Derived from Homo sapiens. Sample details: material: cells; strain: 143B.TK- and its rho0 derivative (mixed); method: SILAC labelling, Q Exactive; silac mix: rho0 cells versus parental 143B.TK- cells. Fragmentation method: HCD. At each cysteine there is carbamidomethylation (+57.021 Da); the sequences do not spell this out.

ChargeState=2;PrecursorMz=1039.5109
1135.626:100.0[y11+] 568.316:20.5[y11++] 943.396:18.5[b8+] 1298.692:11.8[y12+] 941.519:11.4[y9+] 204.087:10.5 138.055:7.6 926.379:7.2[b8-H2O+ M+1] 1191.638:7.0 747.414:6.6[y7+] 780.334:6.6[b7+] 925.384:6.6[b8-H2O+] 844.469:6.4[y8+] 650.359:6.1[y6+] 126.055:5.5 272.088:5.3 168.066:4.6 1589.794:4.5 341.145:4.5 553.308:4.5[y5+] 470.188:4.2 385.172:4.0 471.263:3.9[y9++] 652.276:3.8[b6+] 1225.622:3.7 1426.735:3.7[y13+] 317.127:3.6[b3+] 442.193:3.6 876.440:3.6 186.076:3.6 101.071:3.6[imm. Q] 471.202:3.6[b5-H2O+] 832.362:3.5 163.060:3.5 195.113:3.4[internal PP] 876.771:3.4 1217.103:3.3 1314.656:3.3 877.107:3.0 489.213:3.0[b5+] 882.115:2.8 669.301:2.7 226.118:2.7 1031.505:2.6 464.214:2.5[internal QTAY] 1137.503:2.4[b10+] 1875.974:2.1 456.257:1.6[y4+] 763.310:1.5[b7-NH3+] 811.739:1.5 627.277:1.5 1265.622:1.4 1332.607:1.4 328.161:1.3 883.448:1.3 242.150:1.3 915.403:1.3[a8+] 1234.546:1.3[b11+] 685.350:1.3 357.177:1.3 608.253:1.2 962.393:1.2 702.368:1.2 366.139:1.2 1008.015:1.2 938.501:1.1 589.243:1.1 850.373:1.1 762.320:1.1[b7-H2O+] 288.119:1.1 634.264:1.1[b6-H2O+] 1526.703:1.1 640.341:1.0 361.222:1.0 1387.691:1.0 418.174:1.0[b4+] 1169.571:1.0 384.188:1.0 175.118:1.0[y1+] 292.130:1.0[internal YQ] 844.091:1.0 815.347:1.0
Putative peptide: MGQTAYQYPPPPPPPPPSR [0.99]
Modifications: none | Calculated mass: 2077.0091 Da | Intensity explained: 65% | Bonds covered: 13 of 18 | Observed mass: 2077.007 Da